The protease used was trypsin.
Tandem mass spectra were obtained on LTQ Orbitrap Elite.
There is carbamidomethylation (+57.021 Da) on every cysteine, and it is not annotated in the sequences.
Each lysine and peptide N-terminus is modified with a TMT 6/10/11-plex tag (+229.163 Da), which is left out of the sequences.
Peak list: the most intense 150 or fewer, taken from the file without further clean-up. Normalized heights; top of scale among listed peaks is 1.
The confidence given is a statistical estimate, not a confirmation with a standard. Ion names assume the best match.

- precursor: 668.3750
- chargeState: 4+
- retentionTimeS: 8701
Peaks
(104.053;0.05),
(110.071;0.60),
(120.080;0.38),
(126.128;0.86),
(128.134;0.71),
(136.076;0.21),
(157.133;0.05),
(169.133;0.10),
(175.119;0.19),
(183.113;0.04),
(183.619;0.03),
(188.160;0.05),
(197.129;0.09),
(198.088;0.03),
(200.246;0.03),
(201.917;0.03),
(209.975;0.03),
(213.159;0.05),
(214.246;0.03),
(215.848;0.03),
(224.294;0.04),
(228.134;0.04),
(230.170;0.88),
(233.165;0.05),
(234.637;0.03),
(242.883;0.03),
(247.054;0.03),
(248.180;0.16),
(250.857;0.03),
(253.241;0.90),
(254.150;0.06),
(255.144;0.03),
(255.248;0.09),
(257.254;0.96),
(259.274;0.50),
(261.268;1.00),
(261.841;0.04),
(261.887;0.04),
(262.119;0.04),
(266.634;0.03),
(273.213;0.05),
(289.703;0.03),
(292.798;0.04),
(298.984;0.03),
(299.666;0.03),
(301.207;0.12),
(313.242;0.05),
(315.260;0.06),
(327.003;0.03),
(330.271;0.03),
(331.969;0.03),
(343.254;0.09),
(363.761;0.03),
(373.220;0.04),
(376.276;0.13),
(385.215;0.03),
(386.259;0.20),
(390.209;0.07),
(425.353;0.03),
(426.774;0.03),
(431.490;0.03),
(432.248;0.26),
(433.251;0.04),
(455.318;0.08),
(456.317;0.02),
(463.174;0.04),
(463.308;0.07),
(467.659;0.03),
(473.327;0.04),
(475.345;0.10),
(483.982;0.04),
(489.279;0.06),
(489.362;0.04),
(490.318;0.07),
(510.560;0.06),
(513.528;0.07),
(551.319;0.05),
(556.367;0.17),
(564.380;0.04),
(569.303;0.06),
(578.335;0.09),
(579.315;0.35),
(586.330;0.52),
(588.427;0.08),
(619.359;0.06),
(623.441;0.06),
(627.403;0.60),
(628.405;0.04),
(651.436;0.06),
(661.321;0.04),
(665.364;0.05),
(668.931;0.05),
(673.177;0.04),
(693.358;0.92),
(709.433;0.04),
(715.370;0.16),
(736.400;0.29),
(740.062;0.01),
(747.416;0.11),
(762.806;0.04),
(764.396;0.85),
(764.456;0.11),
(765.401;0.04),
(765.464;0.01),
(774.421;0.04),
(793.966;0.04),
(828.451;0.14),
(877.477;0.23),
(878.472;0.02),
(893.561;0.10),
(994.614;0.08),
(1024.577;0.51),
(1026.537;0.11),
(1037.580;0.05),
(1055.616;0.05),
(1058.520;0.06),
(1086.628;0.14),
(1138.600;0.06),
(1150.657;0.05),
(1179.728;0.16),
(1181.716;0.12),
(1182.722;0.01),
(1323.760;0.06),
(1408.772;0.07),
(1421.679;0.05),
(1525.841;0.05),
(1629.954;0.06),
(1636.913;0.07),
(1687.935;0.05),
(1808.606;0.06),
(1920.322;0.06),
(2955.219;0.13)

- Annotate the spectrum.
  175.119 (y1 +R); 390.209 (y4 +GAS); 489.279 (y5 +V); 586.330 (y6 +P); 715.370 (y7 +E); 828.451 (y8 +L); 1024.577 (y10 +PV); 301.207 (b1 +A); 432.248 (b2 +M); 579.315 (b3 +F); 693.358 (b4 +N); 764.396 (b5 +A); 877.477 (b6 +L); 569.303 (y6-NH3); 1037.580 (y18-H2O++); 273.213 (a1); 551.319 (a3); 665.364 (a4); 736.400 (a5); 228.134 (VGA internal); 254.150 (PVG internal); 651.436 (PKPV internal); 893.561 (PKPVLE internal); 104.053 (immonium M); 120.080 (immonium F); 230.170 (intact tag); 126.128 (tag reporter); 128.134 (tag reporter); 433.251 (b2 isotope); 765.401 (b5 isotope)

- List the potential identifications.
  #1 AMFNALNNSPKPVLEPVGASR, 0.99